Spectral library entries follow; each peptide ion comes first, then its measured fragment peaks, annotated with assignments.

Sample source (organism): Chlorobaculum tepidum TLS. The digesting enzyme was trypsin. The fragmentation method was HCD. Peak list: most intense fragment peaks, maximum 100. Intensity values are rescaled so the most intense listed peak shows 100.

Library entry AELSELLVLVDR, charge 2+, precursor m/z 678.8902
mz=183.113; rel=5; ann=internal-LS-H2O
mz=183.149; rel=5
mz=184.072; rel=4
mz=185.091; rel=5
mz=185.128; rel=8
mz=185.165; rel=8; ann=internal-LV-CO
mz=193.097; rel=28
mz=197.128; rel=9
mz=199.071; rel=7; ann=internal-SE-H2O
mz=199.180; rel=6; ann=internal-LL-CO
mz=201.077; rel=5
mz=201.087; rel=83; ann=b2
mz=201.123; rel=19; ann=internal-LS
mz=211.144; rel=4
mz=213.159; rel=11; ann=internal-LV
mz=215.139; rel=8; ann=internal-EL-CO
mz=216.098; rel=4
mz=217.082; rel=13; ann=internal-SE
mz=219.149; rel=4
mz=221.092; rel=15
mz=226.119; rel=4
mz=227.103; rel=4
mz=227.175; rel=8; ann=internal-LL
mz=228.135; rel=3
mz=229.117; rel=6
mz=233.128; rel=14
mz=243.134; rel=11; ann=internal-EL
mz=244.165; rel=8
mz=245.077; rel=7
mz=251.150; rel=6
mz=253.092; rel=7
mz=254.149; rel=3
mz=261.123; rel=18
mz=270.107; rel=6
mz=273.119; rel=7; ann=y2-NH3
mz=278.150; rel=5
mz=290.146; rel=15; ann=y2
mz=302.080; rel=4
mz=311.139; rel=3
mz=312.155; rel=19; ann=internal-ELS-H2O
mz=314.171; rel=17; ann=b3
mz=320.091; rel=4
mz=326.243; rel=7; ann=internal-LLV
mz=330.166; rel=21; ann=internal-ELS
mz=334.175; rel=6
mz=340.150; rel=4
mz=348.156; rel=6
mz=350.217; rel=3
mz=372.189; rel=3; ann=y3-NH3
mz=377.113; rel=7
mz=381.188; rel=4
mz=383.193; rel=12; ann=b4-H2O
mz=389.214; rel=21; ann=y3
mz=390.238; rel=3
mz=399.152; rel=5
mz=401.203; rel=8; ann=b4
mz=408.192; rel=12
mz=416.124; rel=8
mz=425.241; rel=6
mz=434.134; rel=16
mz=443.251; rel=9; ann=internal-LSEL
mz=469.193; rel=4
mz=479.261; rel=4
mz=485.271; rel=5; ann=y4-NH3
mz=487.197; rel=4
mz=495.223; rel=4
mz=502.299; rel=52; ann=y4
mz=504.293; rel=5
mz=505.207; rel=4
mz=507.260; rel=3
mz=512.236; rel=9; ann=b5-H2O
mz=527.294; rel=8
mz=530.245; rel=6; ann=b5
mz=554.291; rel=3
mz=564.316; rel=4
mz=594.290; rel=5
mz=601.367; rel=66; ann=y5
mz=603.362; rel=5
mz=615.326; rel=10
mz=625.318; rel=5; ann=b6-H2O
mz=641.387; rel=4
mz=643.330; rel=4; ann=b6
mz=659.310; rel=3
mz=714.451; rel=79; ann=y6
mz=747.899; rel=3
mz=752.774; rel=3
mz=753.463; rel=10
mz=756.415; rel=4; ann=b7
mz=777.070; rel=4
mz=827.535; rel=63; ann=y7
mz=866.545; rel=6
mz=956.578; rel=31; ann=y8
mz=973.582; rel=4
mz=979.630; rel=4
mz=1002.356; rel=4
mz=1002.476; rel=4
mz=1025.604; rel=5; ann=y9-H2O
mz=1043.609; rel=100; ann=y9
mz=1058.127; rel=5
mz=1156.694; rel=32; ann=y10
Posterior probability: 0.99

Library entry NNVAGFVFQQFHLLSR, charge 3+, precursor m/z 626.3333
mz=183.149; rel=13
mz=184.072; rel=14
mz=195.040; rel=9
mz=207.750; rel=7
mz=212.066; rel=30; ann=b2-NH3
mz=212.990; rel=8
mz=219.148; rel=8; ann=internal-FV-CO
mz=229.093; rel=100; ann=b2
mz=233.164; rel=10
mz=240.133; rel=8
mz=247.145; rel=9; ann=internal-FV
mz=262.152; rel=8; ann=y2
mz=276.134; rel=32; ann=internal-FQ
mz=283.141; rel=8
mz=291.631; rel=7
mz=294.108; rel=8
mz=304.165; rel=12; ann=internal-GFV
mz=309.156; rel=7
mz=311.135; rel=14; ann=b3-NH3
mz=322.268; rel=7
mz=328.161; rel=23; ann=b3
mz=341.145; rel=11
mz=347.206; rel=10
mz=358.178; rel=8
mz=364.700; rel=22
mz=375.205; rel=14; ann=internal-VFQ
mz=375.234; rel=13; ann=y3
mz=382.173; rel=7; ann=b4-NH3
mz=385.930; rel=7
mz=432.919; rel=8
mz=482.795; rel=8
mz=488.318; rel=17; ann=y4
mz=506.275; rel=17; ann=y8-NH3²⁺
mz=588.320; rel=30; ann=y9²⁺
mz=595.253; rel=14
mz=637.854; rel=15; ann=y10²⁺
mz=686.379; rel=10
mz=711.383; rel=11; ann=y11²⁺
mz=728.394; rel=44
mz=739.897; rel=14; ann=y12²⁺
mz=772.448; rel=32; ann=y6
mz=775.414; rel=13; ann=y13²⁺
mz=798.235; rel=8
mz=883.489; rel=10
mz=900.503; rel=38; ann=y7
mz=914.460; rel=18
mz=975.997; rel=9
mz=1002.990; rel=10
mz=1003.123; rel=10
mz=1003.242; rel=9
mz=1011.539; rel=10; ann=y8-NH3
mz=1028.561; rel=39; ann=y8
mz=1175.631; rel=64; ann=y9
mz=1274.700; rel=22; ann=y10
mz=1862.474; rel=9
mz=1879.158; rel=9
Posterior probability: 0.99